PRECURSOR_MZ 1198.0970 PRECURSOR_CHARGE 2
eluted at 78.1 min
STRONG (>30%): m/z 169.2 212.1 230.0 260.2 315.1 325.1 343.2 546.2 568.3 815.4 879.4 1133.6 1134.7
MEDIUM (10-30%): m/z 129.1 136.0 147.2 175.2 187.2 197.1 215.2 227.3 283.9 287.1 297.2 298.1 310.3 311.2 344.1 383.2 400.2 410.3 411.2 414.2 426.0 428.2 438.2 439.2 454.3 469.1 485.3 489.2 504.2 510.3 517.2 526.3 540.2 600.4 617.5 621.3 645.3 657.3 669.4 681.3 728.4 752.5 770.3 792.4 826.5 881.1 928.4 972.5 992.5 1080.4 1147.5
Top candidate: GATLIGSGIETM[Oxidation]QQISM[Oxidation]VGNDLK
Probability correct: 99%
Runners-up: none close
Mods: oxidation on M12 and oxidation on M17 | Formula: C99H171N27O37S2 | Monoisotopic mass: 2394.1771 Da | Error: +1.0 ppm | Bond coverage: 15 of 22 | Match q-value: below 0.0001 | Neutral mass: 2394.179 Da | Order not fixed by the main ion series: G1-A2, I5-S7, E10-M12, N20-D21
Matched peaks: 129.1 [b2]; 147.2 [y1]; 212.1 [b3-18]; 230.0 [b3]; 260.2 [y2]; 325.1 [b4-18]; 343.2 [b4]; 428.2 [a5]; 438.2 [b5-18]; 485.3 [a6]; 489.2 [y4]; 546.2 [y5]; 600.4 [b7]; 645.3 [y6]; 657.3 [b8]; 752.5 [b9-18]; 770.3 [b9]; 792.4 [y7]; 879.4 [y8]; 972.5 [a11]; 992.5 [y9]; 1147.5 [b12]

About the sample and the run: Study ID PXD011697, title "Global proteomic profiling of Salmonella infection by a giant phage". Source organism: Salmonella phage SPN3US. Experimental condition: material: cells; medium: M9CA medium with glucose. Protein cleavage by trypsin. Mass spectrometer: Orbitrap Fusion Lumos. Expect fragment mass errors of up to 0.5 m/z.